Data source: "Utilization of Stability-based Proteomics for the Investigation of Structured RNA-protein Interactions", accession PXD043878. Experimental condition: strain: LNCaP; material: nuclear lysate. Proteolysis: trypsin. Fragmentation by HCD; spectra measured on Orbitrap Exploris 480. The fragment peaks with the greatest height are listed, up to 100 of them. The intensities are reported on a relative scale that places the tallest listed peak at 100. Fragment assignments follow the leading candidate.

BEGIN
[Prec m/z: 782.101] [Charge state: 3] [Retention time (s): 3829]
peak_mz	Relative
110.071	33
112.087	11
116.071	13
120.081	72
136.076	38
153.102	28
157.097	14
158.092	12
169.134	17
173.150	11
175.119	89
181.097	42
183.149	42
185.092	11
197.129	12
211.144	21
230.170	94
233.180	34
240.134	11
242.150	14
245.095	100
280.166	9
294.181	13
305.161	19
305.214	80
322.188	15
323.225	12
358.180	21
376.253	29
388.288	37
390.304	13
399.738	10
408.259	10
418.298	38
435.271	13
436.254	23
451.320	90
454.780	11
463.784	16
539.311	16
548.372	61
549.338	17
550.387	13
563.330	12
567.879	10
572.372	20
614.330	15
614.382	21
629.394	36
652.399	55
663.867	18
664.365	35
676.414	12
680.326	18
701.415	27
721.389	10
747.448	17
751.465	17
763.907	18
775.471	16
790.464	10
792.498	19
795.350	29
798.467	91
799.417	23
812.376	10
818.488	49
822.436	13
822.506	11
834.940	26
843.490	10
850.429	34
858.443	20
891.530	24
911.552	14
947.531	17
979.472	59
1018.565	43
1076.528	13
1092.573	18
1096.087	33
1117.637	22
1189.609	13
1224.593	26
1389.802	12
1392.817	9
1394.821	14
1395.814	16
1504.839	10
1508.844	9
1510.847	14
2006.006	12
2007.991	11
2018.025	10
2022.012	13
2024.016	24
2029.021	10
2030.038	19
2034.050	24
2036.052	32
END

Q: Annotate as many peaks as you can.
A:
ion	m/z
y1 +R	175.119
y2 +F	322.188
y3 +I	435.271
y4 +Q	563.330
y5 +I	676.414
y6 +A	747.448
y7 +A	818.488
y8 +E	947.531
y9 +A	1018.565
y10 +V	1117.637
y11++ +K(tmtpro)	775.471
b1 +(tmtpro)-M	436.254
b3 +ED	680.326
b4 +D	795.350
b5++ +K(tmtpro)	614.330
b6++ +V	663.867
b8++ +AE	763.907
b9++ +A	799.417
b10++ +A	834.940
y1-NH3	158.092
y2-NH3	305.161
a1	408.259
Imm-R-NH3	112.087
Imm-F	120.081
tag ion	305.214

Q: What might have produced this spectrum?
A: (tmtpro)-MEDDK(tmtpro)VAEAAIQIFR
ID confidence: very high

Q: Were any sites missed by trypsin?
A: 1 in total, after K5.

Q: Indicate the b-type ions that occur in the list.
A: b1, b3, b4, b5, b6, b8, b9 and b10.

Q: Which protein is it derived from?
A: Sister chromatid cohesion protein PDS5 homolog A (PDS5A, Q29RF7), residues 689 to 703.